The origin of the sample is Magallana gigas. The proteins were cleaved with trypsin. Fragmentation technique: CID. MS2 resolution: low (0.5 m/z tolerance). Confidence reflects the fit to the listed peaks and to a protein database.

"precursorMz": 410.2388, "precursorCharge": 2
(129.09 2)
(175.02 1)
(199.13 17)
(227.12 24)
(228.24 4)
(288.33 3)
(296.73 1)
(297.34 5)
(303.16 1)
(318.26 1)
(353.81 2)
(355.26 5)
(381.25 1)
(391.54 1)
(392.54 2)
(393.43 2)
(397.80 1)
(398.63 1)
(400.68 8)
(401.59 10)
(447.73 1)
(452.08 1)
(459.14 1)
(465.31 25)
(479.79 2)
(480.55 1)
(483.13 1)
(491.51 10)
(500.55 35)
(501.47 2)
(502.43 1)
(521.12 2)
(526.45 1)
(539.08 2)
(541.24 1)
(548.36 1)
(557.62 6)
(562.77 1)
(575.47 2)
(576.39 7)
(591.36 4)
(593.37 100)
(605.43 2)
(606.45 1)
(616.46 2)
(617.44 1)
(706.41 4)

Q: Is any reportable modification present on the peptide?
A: Modifications to report: none.

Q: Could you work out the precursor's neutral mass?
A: With 1.00728 as the proton mass, (m/z − 1.00728) × 2 = 818.463 Da.

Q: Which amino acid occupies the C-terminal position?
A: Lysine (K).

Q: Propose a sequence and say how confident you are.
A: LLQFNGK - 99%

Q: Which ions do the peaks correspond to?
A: a2+ 199.13, b2+ 227.12, y5++ 297.34, y6++ 353.81, b3+ 355.26, precursor-H2O++ 401.59, y4+ 465.31, y5-NH3+ 576.39, y5+ 593.37, y6+ 706.41

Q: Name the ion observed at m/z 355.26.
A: What appears at m/z 355.26 is b3+, namely the first 3 residues (LLQ), charge 1+.